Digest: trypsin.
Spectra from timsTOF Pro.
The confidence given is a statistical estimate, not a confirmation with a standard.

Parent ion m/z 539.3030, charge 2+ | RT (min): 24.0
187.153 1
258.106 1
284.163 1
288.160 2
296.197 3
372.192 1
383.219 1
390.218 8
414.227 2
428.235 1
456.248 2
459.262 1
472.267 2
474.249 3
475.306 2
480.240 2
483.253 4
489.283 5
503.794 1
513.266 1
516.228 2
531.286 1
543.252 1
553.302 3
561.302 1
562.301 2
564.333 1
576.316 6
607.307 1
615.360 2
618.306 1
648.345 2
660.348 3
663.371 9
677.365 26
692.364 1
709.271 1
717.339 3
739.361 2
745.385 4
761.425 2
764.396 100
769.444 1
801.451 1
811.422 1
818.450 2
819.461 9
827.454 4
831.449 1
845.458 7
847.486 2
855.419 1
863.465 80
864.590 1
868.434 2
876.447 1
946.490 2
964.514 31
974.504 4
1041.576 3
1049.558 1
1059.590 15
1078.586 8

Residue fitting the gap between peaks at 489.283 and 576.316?
A gap of 87.033 fits serine (S), residue mass 87.032.

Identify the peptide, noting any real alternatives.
{"LTVSTSVWGK": 0.99}

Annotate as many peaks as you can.
296.197 b3-H2O, 390.218 y3, 474.249 y9-NH3(2+), 489.283 y4, 576.316 y5, 677.365 y6, 764.396 y7, 845.458 y8-H2O, 863.465 y8, 964.514 y9

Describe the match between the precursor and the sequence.
Taking 539.3006 as the calculated m/z, the error equals +4.5 ppm.

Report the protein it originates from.
Putative auto-transporter adhesin head GIN domain-containing protein (L917_17833, W2KBZ0), residues 404 to 413; it is shared, with other genes numbering 4.

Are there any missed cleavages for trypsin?
No missed cleavages.

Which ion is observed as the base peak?
Assignment for m/z 764.396: y7, i.e. the last 7 residues (STSVWGK), charge 1+.